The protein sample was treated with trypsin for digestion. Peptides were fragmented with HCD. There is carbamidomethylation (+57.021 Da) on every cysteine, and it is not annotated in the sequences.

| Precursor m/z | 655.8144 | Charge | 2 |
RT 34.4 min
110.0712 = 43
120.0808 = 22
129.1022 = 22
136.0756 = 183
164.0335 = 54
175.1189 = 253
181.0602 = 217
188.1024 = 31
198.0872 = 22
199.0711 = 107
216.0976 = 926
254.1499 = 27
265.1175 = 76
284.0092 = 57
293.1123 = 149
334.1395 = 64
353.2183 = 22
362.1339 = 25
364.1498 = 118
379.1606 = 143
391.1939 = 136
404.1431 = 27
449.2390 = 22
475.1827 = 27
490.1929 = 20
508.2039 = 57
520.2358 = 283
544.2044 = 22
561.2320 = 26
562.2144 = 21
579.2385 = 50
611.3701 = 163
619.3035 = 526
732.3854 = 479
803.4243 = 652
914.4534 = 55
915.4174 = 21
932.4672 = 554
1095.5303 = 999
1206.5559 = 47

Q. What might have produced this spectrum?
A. SQYEALVETN[+0.9840]R
Assignment confidence: 0.99

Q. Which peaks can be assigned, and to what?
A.
imm(Y): 136.08
y1: 175.12
a2: 188.10
b2-H2O: 198.09
b2-NH3: 199.07
b2: 216.10
internal-YE-CO: 265.12
internal-YE: 293.11
b3-NH3: 362.13
internal-YEA: 364.15
b3: 379.16
y3: 391.19
b4-H2O: 490.19
b4: 508.20
y4: 520.24
b5-H2O: 561.23
b5-NH3: 562.21
b5: 579.24
y5: 619.30
y6: 732.39
y7: 803.42
y8-H2O: 914.45
y8: 932.47
y9: 1095.53
y10-NH3: 1206.56

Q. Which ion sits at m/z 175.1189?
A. That's y1 at m/z 175.1189, in other words the last residue (R), charge 1+.

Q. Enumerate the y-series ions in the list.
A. y1, y3, y4, y5, y6, y7, y8 and y9.

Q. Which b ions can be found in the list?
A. b2, b3, b4 and b5.